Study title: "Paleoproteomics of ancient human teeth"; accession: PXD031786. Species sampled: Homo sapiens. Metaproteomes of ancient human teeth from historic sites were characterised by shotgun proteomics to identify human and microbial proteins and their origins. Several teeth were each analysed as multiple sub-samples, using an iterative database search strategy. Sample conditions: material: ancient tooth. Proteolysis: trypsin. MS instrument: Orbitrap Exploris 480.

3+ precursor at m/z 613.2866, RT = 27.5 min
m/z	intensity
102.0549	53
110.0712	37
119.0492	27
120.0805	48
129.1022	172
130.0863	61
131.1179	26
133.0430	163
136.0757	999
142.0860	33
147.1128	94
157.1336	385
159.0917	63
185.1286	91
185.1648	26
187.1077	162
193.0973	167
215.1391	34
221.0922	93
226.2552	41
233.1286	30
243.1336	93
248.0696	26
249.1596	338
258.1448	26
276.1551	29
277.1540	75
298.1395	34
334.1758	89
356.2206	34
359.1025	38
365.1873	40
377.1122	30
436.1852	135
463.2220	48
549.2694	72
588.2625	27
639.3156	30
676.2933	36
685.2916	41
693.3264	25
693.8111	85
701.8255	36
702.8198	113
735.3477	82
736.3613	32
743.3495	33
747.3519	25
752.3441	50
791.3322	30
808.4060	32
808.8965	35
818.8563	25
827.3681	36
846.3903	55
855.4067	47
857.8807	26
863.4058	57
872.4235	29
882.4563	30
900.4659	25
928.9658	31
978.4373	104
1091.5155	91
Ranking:
1. ALC(cam)SEK(cm)LDQWLC(cam)EK (confidence 0.75)
Observed mass: 1836.838 Da
Annotation:
| m/z | ion |
|---|---|
| 157.1336 | a2 |
| 129.1022 | y1-H2O |
| 133.0430 | imm C(cam) |
| 436.1852 | y3 |
| 978.4373 | y7 |
| 147.1128 | y1 |
| 1091.5155 | y8 |
| 185.1286 | b2 |
| 735.3477 | y5 |
| 549.2694 | y4 |
| 159.0917 | imm W |
| 130.0863 | y1-NH3 |
| 863.4058 | y6 |
| 102.0549 | imm E |
| 359.1025 | int. C(cam)SE-H2O |
| 827.3681 | y12++ |
| 639.3156 | y9++ |
| 377.1122 | int. C(cam)SE |
| 276.1551 | y2 |
| 588.2625 | int. QWLC(cam) |
| 258.1448 | y2-H2O |
| 818.8563 | y12-NH3++ |
| 693.3264 | b11-NH3++ |
| 747.3519 | y11++ |